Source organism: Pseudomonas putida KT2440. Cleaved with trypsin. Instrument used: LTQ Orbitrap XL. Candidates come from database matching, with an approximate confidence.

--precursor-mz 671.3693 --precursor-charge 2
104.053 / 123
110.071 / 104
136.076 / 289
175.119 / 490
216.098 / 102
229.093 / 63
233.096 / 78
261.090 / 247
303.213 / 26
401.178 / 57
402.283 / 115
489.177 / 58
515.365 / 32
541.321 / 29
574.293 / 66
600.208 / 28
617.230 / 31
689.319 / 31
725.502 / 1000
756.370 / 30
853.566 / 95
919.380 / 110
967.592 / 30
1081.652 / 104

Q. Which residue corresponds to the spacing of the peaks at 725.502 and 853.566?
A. The distance between the peaks is 128.064, which fits the residue mass of glutamine (Q), 128.059.

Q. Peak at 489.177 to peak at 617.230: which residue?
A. Measured gap 128.053 versus residue mass 128.059: a match to glutamine (Q).

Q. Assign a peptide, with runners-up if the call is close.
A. MENNQPIIVKR
Conf.: firm, 99%

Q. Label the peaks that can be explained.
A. 104.053 (immonium M), 175.119 (y1), 229.093 (internal NN), 233.096 (a2), 261.090 (b2), 303.213 (y2), 402.283 (y3), 489.177 (b4), 515.365 (y4), 541.321 (y9²⁺), 600.208 (b5-NH3), 617.230 (b5), 725.502 (y6), 853.566 (y7), 967.592 (y8), 1081.652 (y9)

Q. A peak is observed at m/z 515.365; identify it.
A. That's y4 at m/z 515.365, in other words the last 4 residues (IVKR), charge 1+.

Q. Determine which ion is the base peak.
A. m/z 725.502 is identified as y6, representing the last 6 residues (PIIVKR), charge 1+.